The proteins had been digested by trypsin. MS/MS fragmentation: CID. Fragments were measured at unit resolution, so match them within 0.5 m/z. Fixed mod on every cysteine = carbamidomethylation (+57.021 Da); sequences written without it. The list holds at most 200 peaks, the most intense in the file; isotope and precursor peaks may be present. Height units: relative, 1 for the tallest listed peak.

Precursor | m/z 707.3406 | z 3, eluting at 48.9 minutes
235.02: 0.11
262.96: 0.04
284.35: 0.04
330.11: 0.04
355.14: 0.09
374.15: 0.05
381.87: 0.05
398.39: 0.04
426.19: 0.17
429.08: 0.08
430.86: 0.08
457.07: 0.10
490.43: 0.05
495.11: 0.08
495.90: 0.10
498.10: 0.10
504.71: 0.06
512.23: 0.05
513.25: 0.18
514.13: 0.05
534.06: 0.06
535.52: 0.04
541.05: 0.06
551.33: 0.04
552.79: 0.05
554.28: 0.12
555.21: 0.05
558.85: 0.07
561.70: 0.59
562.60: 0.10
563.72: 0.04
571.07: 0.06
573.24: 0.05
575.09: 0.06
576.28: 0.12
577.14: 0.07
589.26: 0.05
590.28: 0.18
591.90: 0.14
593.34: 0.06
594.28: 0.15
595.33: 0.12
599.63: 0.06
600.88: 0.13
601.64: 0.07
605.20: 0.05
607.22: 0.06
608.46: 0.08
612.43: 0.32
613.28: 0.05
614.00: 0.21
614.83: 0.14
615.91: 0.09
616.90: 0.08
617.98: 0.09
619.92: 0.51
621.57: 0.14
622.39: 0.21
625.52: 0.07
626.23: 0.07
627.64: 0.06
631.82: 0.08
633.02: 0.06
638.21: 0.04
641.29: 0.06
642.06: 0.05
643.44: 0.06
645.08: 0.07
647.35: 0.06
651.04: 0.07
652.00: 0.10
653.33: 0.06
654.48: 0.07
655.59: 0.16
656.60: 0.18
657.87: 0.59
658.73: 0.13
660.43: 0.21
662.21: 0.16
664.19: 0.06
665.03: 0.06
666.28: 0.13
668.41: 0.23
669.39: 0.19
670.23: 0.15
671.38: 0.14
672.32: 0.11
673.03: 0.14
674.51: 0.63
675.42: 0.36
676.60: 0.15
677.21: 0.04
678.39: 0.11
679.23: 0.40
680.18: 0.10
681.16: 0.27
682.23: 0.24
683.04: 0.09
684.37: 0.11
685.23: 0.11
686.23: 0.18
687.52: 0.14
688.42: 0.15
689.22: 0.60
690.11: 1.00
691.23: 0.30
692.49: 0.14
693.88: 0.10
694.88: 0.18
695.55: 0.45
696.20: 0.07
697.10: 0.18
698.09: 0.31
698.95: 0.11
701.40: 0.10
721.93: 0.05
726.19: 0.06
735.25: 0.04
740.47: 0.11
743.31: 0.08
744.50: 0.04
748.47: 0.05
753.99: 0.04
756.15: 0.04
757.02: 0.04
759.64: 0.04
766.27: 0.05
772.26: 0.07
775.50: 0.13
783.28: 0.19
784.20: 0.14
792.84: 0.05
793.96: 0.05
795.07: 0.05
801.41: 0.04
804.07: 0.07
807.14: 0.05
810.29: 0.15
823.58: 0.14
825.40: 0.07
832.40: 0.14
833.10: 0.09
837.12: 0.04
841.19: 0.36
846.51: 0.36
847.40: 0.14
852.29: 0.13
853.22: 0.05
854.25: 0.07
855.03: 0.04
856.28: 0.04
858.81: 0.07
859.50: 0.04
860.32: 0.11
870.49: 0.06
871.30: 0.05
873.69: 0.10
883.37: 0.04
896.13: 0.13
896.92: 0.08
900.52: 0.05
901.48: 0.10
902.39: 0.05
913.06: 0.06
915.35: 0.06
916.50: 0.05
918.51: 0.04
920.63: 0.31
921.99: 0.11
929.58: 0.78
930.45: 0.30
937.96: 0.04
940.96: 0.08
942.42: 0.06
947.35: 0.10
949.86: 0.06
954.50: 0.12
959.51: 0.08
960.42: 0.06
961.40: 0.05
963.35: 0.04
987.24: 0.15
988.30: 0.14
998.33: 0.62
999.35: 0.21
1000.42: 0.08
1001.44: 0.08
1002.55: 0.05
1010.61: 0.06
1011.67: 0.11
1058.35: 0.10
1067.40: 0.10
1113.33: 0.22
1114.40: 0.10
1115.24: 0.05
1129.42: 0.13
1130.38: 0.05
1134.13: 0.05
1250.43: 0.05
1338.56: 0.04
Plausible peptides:
#1 VYGHNVISHN(deam)GMIYCLGGK | 0.98
Chemical formula: C93H142N26O27S2; Calculated mass: 2118.9979 Da; Precursor mass error: +1.0 ppm; Share of listed intensity explained: 20%; Cleavages seen: 10 of 18; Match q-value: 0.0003; Residues the ladder does not order: G3-H4, V6-I7, H9-N10, I13-C15, L16-K19
Peak assignments:
374.15  y4
457.07  b4
554.28  b5-NH3
555.21  b5-NH3 iso1
561.70  b10(2+)
590.28  b11(2+)
619.92  y17(3+)
674.51  y18(3+)
679.23  y6-H2O
680.18  y6-H2O iso1
775.50  y14(2+)
783.28  b7
810.29  y7
832.40  y15(2+)
870.49  b8
929.58  y17(2+)
998.33  y9
999.35  y9 iso1